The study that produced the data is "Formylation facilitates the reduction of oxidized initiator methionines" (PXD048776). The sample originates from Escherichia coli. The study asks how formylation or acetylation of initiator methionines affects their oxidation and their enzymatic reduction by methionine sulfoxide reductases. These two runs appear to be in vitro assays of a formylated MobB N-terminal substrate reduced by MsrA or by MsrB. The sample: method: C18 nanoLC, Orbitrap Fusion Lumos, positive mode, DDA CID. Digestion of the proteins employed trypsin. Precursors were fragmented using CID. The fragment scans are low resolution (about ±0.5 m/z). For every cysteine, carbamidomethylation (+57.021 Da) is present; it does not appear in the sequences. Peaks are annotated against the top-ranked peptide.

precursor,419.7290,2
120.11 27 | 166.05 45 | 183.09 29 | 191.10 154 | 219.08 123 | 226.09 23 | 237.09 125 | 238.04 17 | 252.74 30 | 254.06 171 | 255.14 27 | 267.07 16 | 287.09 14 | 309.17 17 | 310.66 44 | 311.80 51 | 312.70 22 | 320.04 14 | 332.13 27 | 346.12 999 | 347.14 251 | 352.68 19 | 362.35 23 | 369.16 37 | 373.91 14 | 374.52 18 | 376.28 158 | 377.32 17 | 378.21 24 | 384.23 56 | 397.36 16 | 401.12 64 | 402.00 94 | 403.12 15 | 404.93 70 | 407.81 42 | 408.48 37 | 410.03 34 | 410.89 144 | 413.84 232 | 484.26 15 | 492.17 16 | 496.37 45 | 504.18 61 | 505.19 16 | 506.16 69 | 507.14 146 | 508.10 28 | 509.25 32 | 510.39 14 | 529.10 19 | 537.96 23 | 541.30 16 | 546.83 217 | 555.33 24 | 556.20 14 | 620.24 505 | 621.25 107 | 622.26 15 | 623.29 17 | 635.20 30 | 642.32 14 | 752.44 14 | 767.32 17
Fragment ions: 620.24 y5, 254.06 y4++, 191.10 a2, 507.14 y4, 410.89 precursor-H2O++, 219.08 b2, 621.25 y5 isotope, 384.23 y6++, 310.66 y5++, 508.10 y4 isotope, 120.11 imm. F, 332.13 b3
Peptide matches:
1. AFICSIK	0.90
Modified residues: only the fixed ones | Elemental formula: C38H63N9O10S | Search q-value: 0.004 | From protein: Protein SseB (sseB, P0AFZ1) | Position in protein: 171-177 | Protein's organism: Escherichia coli | Measured neutral mass: 837.443 Da | Order taken from the database: C4-K7